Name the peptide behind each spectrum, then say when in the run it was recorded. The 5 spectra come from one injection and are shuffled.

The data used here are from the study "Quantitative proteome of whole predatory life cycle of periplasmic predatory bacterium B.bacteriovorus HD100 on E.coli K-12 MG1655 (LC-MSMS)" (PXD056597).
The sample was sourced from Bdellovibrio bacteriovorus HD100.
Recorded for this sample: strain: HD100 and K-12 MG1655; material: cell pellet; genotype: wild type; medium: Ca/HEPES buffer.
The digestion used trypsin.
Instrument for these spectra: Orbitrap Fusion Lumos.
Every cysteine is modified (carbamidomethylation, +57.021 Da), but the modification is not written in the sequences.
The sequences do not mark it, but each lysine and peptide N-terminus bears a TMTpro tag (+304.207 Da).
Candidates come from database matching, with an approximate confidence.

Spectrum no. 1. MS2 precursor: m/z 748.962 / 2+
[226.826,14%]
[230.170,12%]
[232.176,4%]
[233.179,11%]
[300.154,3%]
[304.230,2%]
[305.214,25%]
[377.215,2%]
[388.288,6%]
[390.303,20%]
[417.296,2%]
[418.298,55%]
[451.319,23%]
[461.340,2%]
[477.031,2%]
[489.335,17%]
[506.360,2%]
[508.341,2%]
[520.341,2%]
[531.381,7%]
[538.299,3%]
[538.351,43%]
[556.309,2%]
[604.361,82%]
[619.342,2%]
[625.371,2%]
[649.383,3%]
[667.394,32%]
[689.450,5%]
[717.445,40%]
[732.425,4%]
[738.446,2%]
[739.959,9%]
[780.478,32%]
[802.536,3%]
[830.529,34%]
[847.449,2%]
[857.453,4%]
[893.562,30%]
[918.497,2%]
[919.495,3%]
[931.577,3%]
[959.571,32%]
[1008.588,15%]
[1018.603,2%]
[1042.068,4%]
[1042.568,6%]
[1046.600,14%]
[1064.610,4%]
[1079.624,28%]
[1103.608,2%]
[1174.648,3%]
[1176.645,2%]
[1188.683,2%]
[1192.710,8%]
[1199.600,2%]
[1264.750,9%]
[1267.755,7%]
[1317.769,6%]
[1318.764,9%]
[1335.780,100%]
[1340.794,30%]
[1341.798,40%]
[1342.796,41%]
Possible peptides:
1. LADILESK (confidence 99%)
Peak labels:
[226.826,14%] "?"
[230.170,12%] "?"
[232.176,4%] "?"
[233.179,11%] "?"
[300.154,3%] "int ADI"
[304.230,2%] "?"
[305.214,25%] "tag ion"
[377.215,2%] "?"
[388.288,6%] "?"
[390.303,20%] "a1"
[417.296,2%] "?"
[418.298,55%] "b1"
[451.319,23%] "y1"
[461.340,2%] "a2"
[477.031,2%] "?"
[489.335,17%] "b2"
[506.360,2%] "?"
[508.341,2%] "?"
[520.341,2%] "y2-H2O"
[531.381,7%] "?"
[538.299,3%] "?"
[538.351,43%] "y2"
[556.309,2%] "?"
[604.361,82%] "b3"
[619.342,2%] "?"
[625.371,2%] "?"
[649.383,3%] "y3-H2O"
[667.394,32%] "y3"
[689.450,5%] "a4"
[717.445,40%] "b4"
[732.425,4%] "?"
[738.446,2%] "?"
[739.959,9%] "prec-H2O(2+)"
[780.478,32%] "y4"
[802.536,3%] "a5"
[830.529,34%] "b5"
[847.449,2%] "?"
[857.453,4%] "?"
[893.562,30%] "y5"
[918.497,2%] "?"
[919.495,3%] "?"
[931.577,3%] "a6"
[959.571,32%] "b6"
[1008.588,15%] "y6"
[1018.603,2%] "a7"
[1042.068,4%] "?"
[1042.568,6%] "?"
[1046.600,14%] "b7"
[1064.610,4%] "?"
[1079.624,28%] "y7"
[1103.608,2%] "?"
[1174.648,3%] "?"
[1176.645,2%] "?"
[1188.683,2%] "?"
[1192.710,8%] "?"
[1199.600,2%] "?"
[1264.750,9%] "?"
[1267.755,7%] "?"
[1317.769,6%] "?"
[1318.764,9%] "?"
[1335.780,100%] "?"
[1340.794,30%] "?"
[1341.798,40%] "?"
[1342.796,41%] "?"
tR = 81.0 min

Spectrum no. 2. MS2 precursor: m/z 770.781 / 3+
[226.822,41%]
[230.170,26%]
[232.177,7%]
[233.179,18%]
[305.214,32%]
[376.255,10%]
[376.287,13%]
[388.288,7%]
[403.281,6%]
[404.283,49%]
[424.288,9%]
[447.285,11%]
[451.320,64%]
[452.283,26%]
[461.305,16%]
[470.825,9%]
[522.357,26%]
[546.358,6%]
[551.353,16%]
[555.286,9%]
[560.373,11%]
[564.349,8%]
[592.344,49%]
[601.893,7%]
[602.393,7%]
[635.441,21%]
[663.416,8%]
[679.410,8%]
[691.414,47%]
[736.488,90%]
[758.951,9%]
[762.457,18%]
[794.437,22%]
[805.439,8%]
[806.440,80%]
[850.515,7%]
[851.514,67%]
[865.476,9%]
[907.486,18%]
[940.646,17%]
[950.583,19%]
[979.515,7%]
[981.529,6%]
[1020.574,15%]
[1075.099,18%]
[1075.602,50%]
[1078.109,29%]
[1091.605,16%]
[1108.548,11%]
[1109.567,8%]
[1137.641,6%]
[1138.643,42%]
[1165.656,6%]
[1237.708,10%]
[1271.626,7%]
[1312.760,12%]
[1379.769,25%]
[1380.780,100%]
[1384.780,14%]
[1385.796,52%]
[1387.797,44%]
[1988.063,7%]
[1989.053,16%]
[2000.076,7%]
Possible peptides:
1. FVQDANEYVGKK (confidence 99%)
Peak labels:
[226.822,41%] "?"
[230.170,26%] "?"
[232.177,7%] "?"
[233.179,18%] "?"
[305.214,32%] "tag ion"
[376.255,10%] "?"
[376.287,13%] "?"
[388.288,7%] "?"
[403.281,6%] "?"
[404.283,49%] "?"
[424.288,9%] "a1"
[447.285,11%] "?"
[451.320,64%] "y1"
[452.283,26%] "b1"
[461.305,16%] "?"
[470.825,9%] "y3(2+)"
[522.357,26%] "?"
[546.358,6%] "?"
[551.353,16%] "b2"
[555.286,9%] "?"
[560.373,11%] "?"
[564.349,8%] "?"
[592.344,49%] "?"
[601.893,7%] "y5(2+)"
[602.393,7%] "y5(2+) M+1"
[635.441,21%] "?"
[663.416,8%] "?"
[679.410,8%] "b3"
[691.414,47%] "?"
[736.488,90%] "?"
[758.951,9%] "y8(2+)"
[762.457,18%] "?"
[794.437,22%] "b4"
[805.439,8%] "?"
[806.440,80%] "?"
[850.515,7%] "?"
[851.514,67%] "?"
[865.476,9%] "b5"
[907.486,18%] "?"
[940.646,17%] "y3"
[950.583,19%] "?"
[979.515,7%] "b6"
[981.529,6%] "?"
[1020.574,15%] "?"
[1075.099,18%] "?"
[1075.602,50%] "?"
[1078.109,29%] "?"
[1091.605,16%] "?"
[1108.548,11%] "b7"
[1109.567,8%] "?"
[1137.641,6%] "?"
[1138.643,42%] "?"
[1165.656,6%] "?"
[1237.708,10%] "?"
[1271.626,7%] "b8"
[1312.760,12%] "?"
[1379.769,25%] "?"
[1380.780,100%] "?"
[1384.780,14%] "?"
[1385.796,52%] "?"
[1387.797,44%] "?"
[1988.063,7%] "?"
[1989.053,16%] "?"
[2000.076,7%] "?"
tR = 63.7 min

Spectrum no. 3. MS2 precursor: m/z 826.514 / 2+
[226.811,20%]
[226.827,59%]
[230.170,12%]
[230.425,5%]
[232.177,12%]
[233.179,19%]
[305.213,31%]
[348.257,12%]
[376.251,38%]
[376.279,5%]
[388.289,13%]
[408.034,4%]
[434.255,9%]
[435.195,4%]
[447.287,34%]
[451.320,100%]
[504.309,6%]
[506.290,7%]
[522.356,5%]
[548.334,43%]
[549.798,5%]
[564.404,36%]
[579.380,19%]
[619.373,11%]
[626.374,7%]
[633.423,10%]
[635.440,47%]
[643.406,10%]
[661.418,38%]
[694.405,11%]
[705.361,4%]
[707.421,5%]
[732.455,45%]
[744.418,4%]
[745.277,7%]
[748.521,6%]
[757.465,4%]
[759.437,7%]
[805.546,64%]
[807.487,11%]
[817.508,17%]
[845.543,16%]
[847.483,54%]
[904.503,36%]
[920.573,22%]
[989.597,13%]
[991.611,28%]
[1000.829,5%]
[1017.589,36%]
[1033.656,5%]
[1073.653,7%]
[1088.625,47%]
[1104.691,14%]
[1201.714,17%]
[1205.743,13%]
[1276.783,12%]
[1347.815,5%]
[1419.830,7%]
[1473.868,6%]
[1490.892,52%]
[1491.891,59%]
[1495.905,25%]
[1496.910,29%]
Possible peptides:
1. AATIADGIAIK (confidence 99%)
Peak labels:
[226.811,20%] "?"
[226.827,59%] "?"
[230.170,12%] "?"
[230.425,5%] "?"
[232.177,12%] "?"
[233.179,19%] "?"
[305.213,31%] "tag ion"
[348.257,12%] "a1"
[376.251,38%] "b1"
[376.279,5%] "?"
[388.289,13%] "?"
[408.034,4%] "?"
[434.255,9%] "?"
[435.195,4%] "?"
[447.287,34%] "b2"
[451.320,100%] "y1"
[504.309,6%] "?"
[506.290,7%] "?"
[522.356,5%] "?"
[548.334,43%] "b3"
[549.798,5%] "?"
[564.404,36%] "y2"
[579.380,19%] "?"
[619.373,11%] "?"
[626.374,7%] "?"
[633.423,10%] "a4"
[635.440,47%] "y3"
[643.406,10%] "b4-H2O"
[661.418,38%] "b4"
[694.405,11%] "?"
[705.361,4%] "?"
[707.421,5%] "?"
[732.455,45%] "b5"
[744.418,4%] "?"
[745.277,7%] "?"
[748.521,6%] "y4"
[757.465,4%] "?"
[759.437,7%] "?"
[805.546,64%] "y5"
[807.487,11%] "?"
[817.508,17%] "prec-H2O(2+)"
[845.543,16%] "?"
[847.483,54%] "b6"
[904.503,36%] "b7"
[920.573,22%] "y6"
[989.597,13%] "a8"
[991.611,28%] "y7"
[1000.829,5%] "?"
[1017.589,36%] "b8"
[1033.656,5%] "?"
[1073.653,7%] "?"
[1088.625,47%] "b9"
[1104.691,14%] "y8"
[1201.714,17%] "b10"
[1205.743,13%] "y9"
[1276.783,12%] "y10"
[1347.815,5%] "?"
[1419.830,7%] "?"
[1473.868,6%] "?"
[1490.892,52%] "?"
[1491.891,59%] "?"
[1495.905,25%] "?"
[1496.910,29%] "?"
tR = 71.0 min

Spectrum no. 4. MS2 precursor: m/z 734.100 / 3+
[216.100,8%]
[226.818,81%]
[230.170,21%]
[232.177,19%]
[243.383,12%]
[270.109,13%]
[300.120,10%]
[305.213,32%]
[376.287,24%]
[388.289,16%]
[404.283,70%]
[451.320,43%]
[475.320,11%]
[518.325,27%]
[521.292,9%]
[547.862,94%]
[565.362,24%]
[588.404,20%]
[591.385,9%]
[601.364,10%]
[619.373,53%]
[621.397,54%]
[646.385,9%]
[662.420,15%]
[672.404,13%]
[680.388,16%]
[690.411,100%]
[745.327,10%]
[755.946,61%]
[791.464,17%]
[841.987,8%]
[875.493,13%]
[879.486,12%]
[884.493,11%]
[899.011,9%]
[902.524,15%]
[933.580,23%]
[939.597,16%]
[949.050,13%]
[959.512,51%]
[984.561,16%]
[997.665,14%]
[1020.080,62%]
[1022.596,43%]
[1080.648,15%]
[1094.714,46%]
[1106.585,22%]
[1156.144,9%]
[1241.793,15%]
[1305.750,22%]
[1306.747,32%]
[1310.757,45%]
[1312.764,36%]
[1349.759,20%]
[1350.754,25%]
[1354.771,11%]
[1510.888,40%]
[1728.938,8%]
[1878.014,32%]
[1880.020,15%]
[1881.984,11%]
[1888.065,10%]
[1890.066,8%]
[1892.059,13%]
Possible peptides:
1. VNTAPGDFPGGKK (confidence 99%)
Peak labels:
[216.100,8%] "int NT"
[226.818,81%] "?"
[230.170,21%] "?"
[232.177,19%] "?"
[243.383,12%] "?"
[270.109,13%] "int PGD"
[300.120,10%] "?"
[305.213,32%] "tag ion"
[376.287,24%] "a1"
[388.289,16%] "?"
[404.283,70%] "b1"
[451.320,43%] "y1"
[475.320,11%] "?"
[518.325,27%] "b2"
[521.292,9%] "?"
[547.862,94%] "y5(2+)"
[565.362,24%] "?"
[588.404,20%] "?"
[591.385,9%] "a3"
[601.364,10%] "b3-H2O"
[619.373,53%] "b3"
[621.397,54%] "y6(2+)"
[646.385,9%] "?"
[662.420,15%] "a4"
[672.404,13%] "b4-H2O"
[680.388,16%] "?"
[690.411,100%] "b4"
[745.327,10%] "?"
[755.946,61%] "y9(2+)"
[791.464,17%] "y10(2+)"
[841.987,8%] "y11(2+)"
[875.493,13%] "b12(2+)"
[879.486,12%] "?"
[884.493,11%] "?"
[899.011,9%] "y12(2+)"
[902.524,15%] "?"
[933.580,23%] "?"
[939.597,16%] "?"
[949.050,13%] "?"
[959.512,51%] "b7"
[984.561,16%] "?"
[997.665,14%] "y4"
[1020.080,62%] "?"
[1022.596,43%] "?"
[1080.648,15%] "?"
[1094.714,46%] "y5"
[1106.585,22%] "b8"
[1156.144,9%] "?"
[1241.793,15%] "y6"
[1305.750,22%] "?"
[1306.747,32%] "?"
[1310.757,45%] "?"
[1312.764,36%] "?"
[1349.759,20%] "?"
[1350.754,25%] "?"
[1354.771,11%] "?"
[1510.888,40%] "y9"
[1728.938,8%] "?"
[1878.014,32%] "?"
[1880.020,15%] "?"
[1881.984,11%] "?"
[1888.065,10%] "?"
[1890.066,8%] "?"
[1892.059,13%] "?"
Probable second peptide in the scan: GLLAQDNK [z=2] - 475.320 (b2); 565.362 (y2); 588.404 (b3); 680.388 (y3); 879.486 (y5); 902.524 (b6)
tR = 54.8 min

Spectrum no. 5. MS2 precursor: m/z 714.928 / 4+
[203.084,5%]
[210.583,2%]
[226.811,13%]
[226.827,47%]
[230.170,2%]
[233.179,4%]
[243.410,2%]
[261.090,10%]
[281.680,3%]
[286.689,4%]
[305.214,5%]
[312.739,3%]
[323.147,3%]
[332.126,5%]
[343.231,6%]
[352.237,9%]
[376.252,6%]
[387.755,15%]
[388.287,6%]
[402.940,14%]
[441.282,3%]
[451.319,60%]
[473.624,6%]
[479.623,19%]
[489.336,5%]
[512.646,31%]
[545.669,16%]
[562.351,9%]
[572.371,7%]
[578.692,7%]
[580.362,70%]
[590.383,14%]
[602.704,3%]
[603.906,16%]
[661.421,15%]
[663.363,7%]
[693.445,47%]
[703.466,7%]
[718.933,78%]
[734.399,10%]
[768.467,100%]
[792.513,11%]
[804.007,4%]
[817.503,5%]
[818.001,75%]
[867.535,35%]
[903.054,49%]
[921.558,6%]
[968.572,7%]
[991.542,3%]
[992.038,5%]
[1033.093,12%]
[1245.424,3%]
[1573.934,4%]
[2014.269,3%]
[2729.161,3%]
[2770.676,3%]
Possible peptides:
1. AITLAKDDVVVAMEVLEK (confidence 99%)
Peak labels:
[203.084,5%] "int AM"
[210.583,2%] "?"
[226.811,13%] "?"
[226.827,47%] "?"
[230.170,2%] "?"
[233.179,4%] "?"
[243.410,2%] "?"
[261.090,10%] "int ME"
[281.680,3%] "y2-H2O(2+)"
[286.689,4%] "?"
[305.214,5%] "tag ion"
[312.739,3%] "?"
[323.147,3%] "?"
[332.126,5%] "int AME"
[343.231,6%] "?"
[352.237,9%] "?"
[376.252,6%] "b1"
[387.755,15%] "y4-H2O(2+)"
[388.287,6%] "?"
[402.940,14%] "?"
[441.282,3%] "?"
[451.319,60%] "y1"
[473.624,6%] "?"
[479.623,19%] "?"
[489.336,5%] "b2"
[512.646,31%] "?"
[545.669,16%] "?"
[562.351,9%] "y2-H2O"
[572.371,7%] "b3-H2O"
[578.692,7%] "?"
[580.362,70%] "y2"
[590.383,14%] "b3"
[602.704,3%] "?"
[603.906,16%] "b6(2+)"
[661.421,15%] "b7(2+)"
[663.363,7%] "int KDD"
[693.445,47%] "y3"
[703.466,7%] "b4"
[718.933,78%] "b8(2+)"
[734.399,10%] "int AKDD"
[768.467,100%] "b9(2+)"
[792.513,11%] "y4"
[804.007,4%] "?"
[817.503,5%] "?"
[818.001,75%] "b10(2+)"
[867.535,35%] "b11(2+)"
[903.054,49%] "b12(2+)"
[921.558,6%] "y5"
[968.572,7%] "b13(2+)"
[991.542,3%] "?"
[992.038,5%] "?"
[1033.093,12%] "b14(2+)"
[1245.424,3%] "?"
[1573.934,4%] "?"
[2014.269,3%] "?"
[2729.161,3%] "?"
[2770.676,3%] "?"
tR = 95.3 min